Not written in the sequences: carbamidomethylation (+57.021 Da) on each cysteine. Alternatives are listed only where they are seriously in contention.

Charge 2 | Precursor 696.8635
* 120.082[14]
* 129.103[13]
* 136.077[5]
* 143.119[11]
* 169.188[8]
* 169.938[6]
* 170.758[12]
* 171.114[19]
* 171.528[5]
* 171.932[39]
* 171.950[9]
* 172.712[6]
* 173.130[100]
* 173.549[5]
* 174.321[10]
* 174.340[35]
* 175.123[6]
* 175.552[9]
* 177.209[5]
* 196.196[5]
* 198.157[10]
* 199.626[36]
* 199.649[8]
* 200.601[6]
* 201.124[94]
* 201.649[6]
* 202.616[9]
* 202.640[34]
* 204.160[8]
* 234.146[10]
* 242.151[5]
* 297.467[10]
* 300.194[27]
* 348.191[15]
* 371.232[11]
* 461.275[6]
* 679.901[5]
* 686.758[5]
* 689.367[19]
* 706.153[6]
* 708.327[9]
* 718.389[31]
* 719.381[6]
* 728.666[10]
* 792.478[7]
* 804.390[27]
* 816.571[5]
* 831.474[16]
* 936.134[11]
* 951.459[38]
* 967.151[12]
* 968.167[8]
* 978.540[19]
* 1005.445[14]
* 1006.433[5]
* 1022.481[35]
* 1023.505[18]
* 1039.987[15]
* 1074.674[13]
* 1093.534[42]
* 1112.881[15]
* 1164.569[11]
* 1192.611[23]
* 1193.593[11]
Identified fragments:
173.130: a2
201.124: b2
1093.534: y10
951.459: y8
804.390: y7
300.194: b3
1192.611: y11
689.367: y6
171.114: internal-VA
348.191: y3
120.082: Imm-F
129.103: y1-H2O
143.119: internal-VA-CO
371.232: b4
234.146: y2
461.275: y4
242.151: internal-VAA
Call: TVVAAFDNNLNSK
Confidence: almost certain, 99%
Molecular formula: C60H97N17O21 | Calculated mass: 1391.7045 Da | Precursor error: +5.7 ppm | Backbone bonds with an ion: 9 of 12 | Precursor neutral mass: 1391.712 Da

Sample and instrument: Species: Arabidopsis thaliana. Peptides were generated by digestion with trypsin. Spectrometer: Q Exactive.